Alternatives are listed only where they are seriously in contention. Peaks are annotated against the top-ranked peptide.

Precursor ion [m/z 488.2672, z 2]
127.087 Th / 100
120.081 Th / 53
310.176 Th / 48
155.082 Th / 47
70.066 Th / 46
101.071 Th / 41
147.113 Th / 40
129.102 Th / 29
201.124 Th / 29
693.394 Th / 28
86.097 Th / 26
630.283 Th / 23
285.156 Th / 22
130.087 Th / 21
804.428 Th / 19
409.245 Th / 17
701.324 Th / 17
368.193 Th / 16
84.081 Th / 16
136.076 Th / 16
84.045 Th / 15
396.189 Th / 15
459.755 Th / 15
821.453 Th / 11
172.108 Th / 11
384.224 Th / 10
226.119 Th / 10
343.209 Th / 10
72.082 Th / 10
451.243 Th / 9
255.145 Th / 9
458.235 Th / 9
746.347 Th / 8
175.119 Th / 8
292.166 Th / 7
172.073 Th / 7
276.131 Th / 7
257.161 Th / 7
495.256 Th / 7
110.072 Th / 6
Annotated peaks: 70.066 -> imm P, 72.082 -> imm V, 84.045 -> imm Q-NH3, 84.081 -> imm K-NH3, 86.097 -> imm L/I, 101.071 -> imm Q, 127.087 -> a(2), 129.102 -> y(1)-H2O, 130.087 -> y(1)-NH3, 136.076 -> imm Y, 147.113 -> y(1), 155.082 -> b(2), 172.073 -> internal GN, 226.119 -> internal PQ, 255.145 -> a(3), 285.156 -> internal GNI, 292.166 -> y(2)-H2O, 310.176 -> y(2), 384.224 -> internal GNIV, 409.245 -> y(3), 451.243 -> y(8)-NH3(2+), 459.755 -> y(8)(2+), 693.394 -> y(6), 804.428 -> y(7)-NH3, 821.453 -> y(7)
Matches:
1) GPQGNIVYK (prob. 0.99)
Chemical formula: C44H70N12O13 | Monoisotopic mass: 974.5185 Da | Precursor error: +1.3 ppm | Explained intensity: 73% | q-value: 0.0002 | Protein: NADH-cytochrome b5 reductase (hpo-19, O16521) | Position in protein: 152-160 | Organism: Caenorhabditis elegans | Measured neutral mass: 974.520 Da | Residues whose order the peaks leave open: G4-I6

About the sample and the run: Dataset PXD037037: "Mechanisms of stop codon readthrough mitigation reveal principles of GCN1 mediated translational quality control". The study covers Caenorhabditis elegans and Homo sapiens. Enzyme used for proteolysis: trypsin. The instrument was Q Exactive HF, and the fragmentation method was HCD.